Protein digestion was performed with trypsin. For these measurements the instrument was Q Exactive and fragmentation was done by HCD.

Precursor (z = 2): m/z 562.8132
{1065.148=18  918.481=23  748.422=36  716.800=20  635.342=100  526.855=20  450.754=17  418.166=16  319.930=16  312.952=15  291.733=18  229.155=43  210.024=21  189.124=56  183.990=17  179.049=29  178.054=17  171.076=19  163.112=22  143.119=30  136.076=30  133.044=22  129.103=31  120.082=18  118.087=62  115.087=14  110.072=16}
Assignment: KYTELISTAV - 0.90
Modified residues: none; Calculated monoisotopic mass: 1123.6125 Da; Error: -0.6 ppm; Explained intensity: 41%; Cleavages seen: 4 of 9; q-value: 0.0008; Order taken from the database: K1-L5, S7-T8
Peaks accounted for: 118.09 y1+ | 189.12 y2+ | 635.34 b5+ | 748.42 b6+ | 918.48 b8-H2O+ | 136.08 Imm-Y